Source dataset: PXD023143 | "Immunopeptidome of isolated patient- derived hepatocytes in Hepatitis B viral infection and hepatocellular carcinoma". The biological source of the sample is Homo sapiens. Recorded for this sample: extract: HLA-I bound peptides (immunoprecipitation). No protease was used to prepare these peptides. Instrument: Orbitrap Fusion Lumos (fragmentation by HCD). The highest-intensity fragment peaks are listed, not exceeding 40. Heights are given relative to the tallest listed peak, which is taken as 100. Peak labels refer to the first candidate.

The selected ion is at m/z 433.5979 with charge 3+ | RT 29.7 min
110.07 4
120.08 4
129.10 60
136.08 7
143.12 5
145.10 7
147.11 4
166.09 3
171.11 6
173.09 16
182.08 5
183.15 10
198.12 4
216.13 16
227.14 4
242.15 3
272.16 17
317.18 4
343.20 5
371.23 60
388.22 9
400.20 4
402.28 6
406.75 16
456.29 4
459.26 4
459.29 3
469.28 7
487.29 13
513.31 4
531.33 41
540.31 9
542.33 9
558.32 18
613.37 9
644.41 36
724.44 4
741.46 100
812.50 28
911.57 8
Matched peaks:
147.11,y1
402.28,y3
531.33,y4
644.41,y5
741.46,y6
371.23,y6^2+
812.50,y7
406.75,y7^2+
911.57,y8
456.29,y8^2+
542.33,y10^2+
216.13,b2
317.18,b3
388.22,b4
487.29,b5
558.32,b6
129.10,y1-18
513.31,y4-18
724.44,y6-17
198.12,b2-18
469.28,b5-18
540.31,b6-18
459.29,a5
143.12,AV-28 internal
145.10,TA-28 internal
171.11,AV internal
173.09,TA internal
242.15,AVA internal
272.16,TAV internal
343.20,TAVA internal
Proposed peptide: SKTAVAPIERVK, near certain
Modifications: none
Calculated mass: 1297.7718 Da
Matched intensity: 91%
Neutral mass: 1297.772 Da